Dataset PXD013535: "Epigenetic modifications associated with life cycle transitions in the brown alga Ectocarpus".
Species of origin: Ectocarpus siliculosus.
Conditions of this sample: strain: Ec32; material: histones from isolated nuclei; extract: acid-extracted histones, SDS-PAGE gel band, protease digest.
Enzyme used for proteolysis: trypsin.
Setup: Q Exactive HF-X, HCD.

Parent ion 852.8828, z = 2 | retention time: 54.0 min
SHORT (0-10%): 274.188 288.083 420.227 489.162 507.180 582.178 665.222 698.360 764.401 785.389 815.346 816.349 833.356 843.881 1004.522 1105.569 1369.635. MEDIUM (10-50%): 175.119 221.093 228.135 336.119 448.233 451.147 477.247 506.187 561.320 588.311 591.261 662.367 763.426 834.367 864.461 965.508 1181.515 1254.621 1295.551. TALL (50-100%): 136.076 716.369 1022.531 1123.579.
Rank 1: YGDDMTGTTTTLC(cam)VR(me) (almost certain)
Modified residues: carbamidomethylation on C13 and methylation on R15; Elemental formula: C69H113N19O27S2; Theoretical neutral mass: 1703.7495 Da; Share of listed intensity explained: 60%; Cleavages seen: 10 of 14; Protein match: ferredoxin--NADP(+) reductase (Esi_0112_0005, D8LCX8); Organism: Ectocarpus siliculosus; Observed mass: 1703.751 Da
Identified fragments: 448.233 [y3], 561.320 [y4], 662.367 [y5], 864.461 [y7], 965.508 [y8], 1022.531 [y9], 1123.579 [y10], 1254.621 [y11], 1369.635 [y12], 221.093 [b2], 336.119 [b3], 451.147 [b4], 1004.522 [y9-H2O], 1105.569 [y10-H2O], 665.222 [b6-H2O], 843.881 [prec-H2O^2], 288.083 [int. GDD], 136.076 [Y immonium]